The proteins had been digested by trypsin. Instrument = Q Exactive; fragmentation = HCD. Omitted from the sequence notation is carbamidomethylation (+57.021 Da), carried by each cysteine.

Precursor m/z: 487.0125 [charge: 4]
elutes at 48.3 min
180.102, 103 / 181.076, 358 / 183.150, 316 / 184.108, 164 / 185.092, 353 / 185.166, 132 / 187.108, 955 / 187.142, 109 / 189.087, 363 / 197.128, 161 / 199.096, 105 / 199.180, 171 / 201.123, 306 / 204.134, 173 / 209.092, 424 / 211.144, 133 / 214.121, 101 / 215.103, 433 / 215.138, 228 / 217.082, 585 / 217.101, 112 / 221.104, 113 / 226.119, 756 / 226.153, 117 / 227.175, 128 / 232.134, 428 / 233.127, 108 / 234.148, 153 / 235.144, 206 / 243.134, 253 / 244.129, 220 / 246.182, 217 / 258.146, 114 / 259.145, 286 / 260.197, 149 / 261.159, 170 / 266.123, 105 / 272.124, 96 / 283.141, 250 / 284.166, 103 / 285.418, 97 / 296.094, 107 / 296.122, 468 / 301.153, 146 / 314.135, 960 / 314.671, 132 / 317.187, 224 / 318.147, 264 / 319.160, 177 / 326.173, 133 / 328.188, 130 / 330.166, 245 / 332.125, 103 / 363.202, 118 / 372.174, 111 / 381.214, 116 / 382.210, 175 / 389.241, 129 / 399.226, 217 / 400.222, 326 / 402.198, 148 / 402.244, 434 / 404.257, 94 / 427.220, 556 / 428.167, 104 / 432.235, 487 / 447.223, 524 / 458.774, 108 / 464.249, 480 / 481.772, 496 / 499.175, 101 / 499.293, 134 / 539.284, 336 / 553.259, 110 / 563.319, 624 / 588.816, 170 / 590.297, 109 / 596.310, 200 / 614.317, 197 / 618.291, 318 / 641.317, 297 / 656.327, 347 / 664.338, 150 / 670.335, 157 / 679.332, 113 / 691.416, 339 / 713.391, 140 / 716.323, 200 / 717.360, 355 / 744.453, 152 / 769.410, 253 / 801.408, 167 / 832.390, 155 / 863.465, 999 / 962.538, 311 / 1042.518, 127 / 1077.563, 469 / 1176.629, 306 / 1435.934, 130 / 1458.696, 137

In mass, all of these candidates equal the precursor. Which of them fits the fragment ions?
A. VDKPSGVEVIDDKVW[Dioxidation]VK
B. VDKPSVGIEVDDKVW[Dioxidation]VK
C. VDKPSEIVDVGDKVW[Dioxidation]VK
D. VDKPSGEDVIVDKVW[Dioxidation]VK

Result: C, VDKPSEIVDVGDKVW[Dioxidation]VK.

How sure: 90%
Fragment assignments: 187.108 = a2, 215.103 = b2, 246.182 = y2, 272.124 = internal DVG, 296.122 = internal PSE-18, 301.153 = internal GDK, 314.135 = internal PSE, 326.173 = b3-17, 328.188 = internal IVD, 330.166 = internal SEI, 400.222 = internal VGDK, 427.220 = internal PSEI, 432.235 = y7^2, 447.223 = y3-17, 464.249 = y3, 481.772 = y8^2, 539.284 = y9^2, 563.319 = y4, 588.816 = y10^2, 641.317 = internal PSEIVD, 656.327 = b6, 691.416 = y5, 769.410 = b7, 863.465 = y7, 962.538 = y8, 1077.563 = y9, 1176.629 = y10